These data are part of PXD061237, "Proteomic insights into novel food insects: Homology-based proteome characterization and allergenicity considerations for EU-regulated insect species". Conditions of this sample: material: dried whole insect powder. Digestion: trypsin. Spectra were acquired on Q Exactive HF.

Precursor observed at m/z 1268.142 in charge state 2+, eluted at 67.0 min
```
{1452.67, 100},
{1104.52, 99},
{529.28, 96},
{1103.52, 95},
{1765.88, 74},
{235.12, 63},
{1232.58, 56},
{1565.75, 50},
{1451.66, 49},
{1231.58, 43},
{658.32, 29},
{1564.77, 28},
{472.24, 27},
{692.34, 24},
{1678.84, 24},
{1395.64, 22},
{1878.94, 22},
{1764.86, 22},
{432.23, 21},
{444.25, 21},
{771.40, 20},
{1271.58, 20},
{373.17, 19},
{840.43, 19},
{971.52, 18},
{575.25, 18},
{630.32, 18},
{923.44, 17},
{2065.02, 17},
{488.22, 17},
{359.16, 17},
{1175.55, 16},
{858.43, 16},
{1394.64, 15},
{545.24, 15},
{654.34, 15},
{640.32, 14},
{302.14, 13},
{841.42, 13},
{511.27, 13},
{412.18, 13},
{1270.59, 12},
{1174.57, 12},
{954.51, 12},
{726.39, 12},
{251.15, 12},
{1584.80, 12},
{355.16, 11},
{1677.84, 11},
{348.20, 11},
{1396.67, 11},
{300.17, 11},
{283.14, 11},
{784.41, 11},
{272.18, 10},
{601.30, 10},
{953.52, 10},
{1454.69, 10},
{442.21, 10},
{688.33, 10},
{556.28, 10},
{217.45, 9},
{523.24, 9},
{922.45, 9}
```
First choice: GISDVWISLLGYGAPGQEYPHLY [50%]; alternatively GISDVWISLIGYGAPGQEYPHLY [50%]
These differ only by I and L, which have the same mass.
Measured neutral mass: 2534.269 Da
Ion assignments, taking the likeliest candidate: 283.14 = PGQ internal, 302.14 = SDV internal, 348.20 = PHL internal, 355.16 = b4-H2O, 373.17 = b4, 412.18 = PGQE internal, 432.23 = y3, 444.25 = a5, 472.24 = b5, 488.22 = SDVW internal, 511.27 = y4-H2O, 529.28 = y4, 575.25 = PGQEY internal, 630.32 = a6, 640.32 = b6-H2O, 658.32 = b6, 692.34 = y5, 771.40 = b7, 840.43 = b8-H2O, 858.43 = b8, 953.52 = b9-H2O, 954.51 = b9-H2O 13C, 971.52 = b9, 1103.52 = y9, 1104.52 = y9 13C, 1174.57 = y10, 1231.58 = y11, 1232.58 = y11 13C, 1394.64 = y12, 1395.64 = y12 13C, 1451.66 = y13, 1677.84 = y15, 1764.86 = y16